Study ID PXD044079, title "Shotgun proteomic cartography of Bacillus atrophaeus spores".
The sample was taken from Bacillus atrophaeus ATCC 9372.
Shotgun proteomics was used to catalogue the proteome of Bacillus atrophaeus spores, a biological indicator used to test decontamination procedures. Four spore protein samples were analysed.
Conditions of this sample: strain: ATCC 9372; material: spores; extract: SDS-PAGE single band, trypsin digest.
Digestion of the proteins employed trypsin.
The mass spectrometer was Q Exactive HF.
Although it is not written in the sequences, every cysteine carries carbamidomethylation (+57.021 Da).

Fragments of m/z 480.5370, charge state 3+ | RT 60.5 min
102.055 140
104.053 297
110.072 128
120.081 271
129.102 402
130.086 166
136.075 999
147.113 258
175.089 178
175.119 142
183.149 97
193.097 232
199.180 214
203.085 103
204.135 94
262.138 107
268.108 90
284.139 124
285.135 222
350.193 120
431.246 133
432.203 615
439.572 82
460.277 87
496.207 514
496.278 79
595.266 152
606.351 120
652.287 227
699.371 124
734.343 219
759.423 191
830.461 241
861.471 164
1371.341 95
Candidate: FHFYEGYSM[+15.9949]DK
Conf.: 0.99
Elemental formula: C67H86N14O20S | Mass error: +2.0 ppm | Share of listed intensity explained: 58% | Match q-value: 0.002 | Protein: Purine nucleoside phosphorylase (BATR1942_10025, A0ABN3ZAJ5)
Marked peaks:
136.075 Imm-Y
432.203 b3
496.207 y4
129.102 y1-H2O
104.053 Imm-M
120.081 Imm-F
147.113 y1
285.135 b2
130.086 y1-NH3
595.266 b4
102.055 Imm-E
110.072 Imm-H
262.138 y2